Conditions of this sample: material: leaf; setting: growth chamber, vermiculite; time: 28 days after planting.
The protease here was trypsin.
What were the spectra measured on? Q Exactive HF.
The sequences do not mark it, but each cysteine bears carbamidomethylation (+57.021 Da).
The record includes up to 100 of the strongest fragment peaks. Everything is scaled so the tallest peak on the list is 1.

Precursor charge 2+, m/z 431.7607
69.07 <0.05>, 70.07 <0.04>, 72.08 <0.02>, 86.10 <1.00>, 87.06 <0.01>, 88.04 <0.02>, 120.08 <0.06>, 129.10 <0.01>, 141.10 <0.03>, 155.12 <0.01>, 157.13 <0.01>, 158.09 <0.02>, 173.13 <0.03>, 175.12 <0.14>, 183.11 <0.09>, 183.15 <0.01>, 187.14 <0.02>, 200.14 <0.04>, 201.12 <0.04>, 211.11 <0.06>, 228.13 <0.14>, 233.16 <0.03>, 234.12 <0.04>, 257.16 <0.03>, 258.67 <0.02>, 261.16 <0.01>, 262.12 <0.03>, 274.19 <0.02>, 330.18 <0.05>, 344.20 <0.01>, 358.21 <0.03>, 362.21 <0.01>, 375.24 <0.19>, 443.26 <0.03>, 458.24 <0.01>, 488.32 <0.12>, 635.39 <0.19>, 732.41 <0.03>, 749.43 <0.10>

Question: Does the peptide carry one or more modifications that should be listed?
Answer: Negative.

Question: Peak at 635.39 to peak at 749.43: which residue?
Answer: The residue matching the gap of 114.04 is asparagine (N), residue mass 114.04.

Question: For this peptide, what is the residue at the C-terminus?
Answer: The residue is arginine (R).

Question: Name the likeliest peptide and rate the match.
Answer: INFITVR
Est. probability: 0.99

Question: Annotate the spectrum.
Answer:
imm(V) 72.08
imm(L/I) 86.10
imm(N) 87.06
imm(F) 120.08
y1-NH3 158.09
int(TV-CO) 173.13
y1 175.12
int(TV-H2O) 183.11
a2 200.14
int(TV) 201.12
b2-NH3 211.11
b2 228.13
int(FI-CO) 233.16
int(NF-CO) 234.12
y2-NH3 257.16
int(FI) 261.16
int(NF) 262.12
y2 274.19
int(FIT-H2O) 344.20
y3-NH3 358.21
int(FIT) 362.21
y3 375.24
y4 488.32
y5 635.39
y6-NH3 732.41
y6 749.43

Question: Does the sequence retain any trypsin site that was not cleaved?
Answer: No site was missed.

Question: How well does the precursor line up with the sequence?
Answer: The calculated value is m/z 431.7609, and the resulting error is -0.5 ppm.

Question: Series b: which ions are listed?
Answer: b2.